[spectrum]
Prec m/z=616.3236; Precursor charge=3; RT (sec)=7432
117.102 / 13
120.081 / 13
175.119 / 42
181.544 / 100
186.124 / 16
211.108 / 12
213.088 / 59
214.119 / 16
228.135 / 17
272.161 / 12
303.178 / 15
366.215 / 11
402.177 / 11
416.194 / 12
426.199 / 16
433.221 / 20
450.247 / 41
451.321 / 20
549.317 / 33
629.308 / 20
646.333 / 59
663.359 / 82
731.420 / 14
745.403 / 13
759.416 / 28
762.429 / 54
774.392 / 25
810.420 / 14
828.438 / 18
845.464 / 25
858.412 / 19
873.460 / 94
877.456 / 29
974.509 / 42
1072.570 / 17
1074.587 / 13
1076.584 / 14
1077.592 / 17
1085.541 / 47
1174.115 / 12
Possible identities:
* VQFRDLNPDVNVFQR 99%
Elemental formula: C82H127N25O24 | Precursor mass error: +0.2 ppm | Cleavages seen: 11 of 14 | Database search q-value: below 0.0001 | Protein match: V-type proton ATPase 116 kDa subunit a 1 (Atp6v0a1, Q9Z1G4) | Residues: 35-49 | Species: Mus musculus
Fragment matches:
175.119	y1
303.178	y2
450.247	y3
549.317	y4
663.359	y5
762.429	y6
877.456	y7
974.509	y8
810.420	y13++
228.135	b2
646.333	b5
759.416	b6
873.460	b7
1085.541	b9
433.221	y3-NH3
745.403	y6-NH3
211.108	b2-NH3
629.308	b5-NH3
731.420	a6
845.464	a7
186.124	int(VN-CO)
213.088	int(PD)
214.119	int(VN)
426.199	int(NPDV)
120.081	F immonium

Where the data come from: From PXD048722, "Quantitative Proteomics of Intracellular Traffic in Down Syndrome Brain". Source organism: Mus musculus. The study asks whether chronic fluoxetine treatment in young adulthood changes the synaptic proteome of the cerebral cortex in the Ts65Dn Down syndrome mouse model compared with euploid littermates. Male trisomic and euploid mice received fluoxetine or water from 28 to 88 days of age (4 per group), and synaptic fractions were compared by multiplexed quantitative proteomics. Conditions of this sample: strain: Ts65Dn x B6C3F1 offspring; material: cerebral cortex synaptic fraction; extract: Triton-insoluble synaptic fraction. The digest was prepared with trypsin. Measured on Orbitrap Fusion.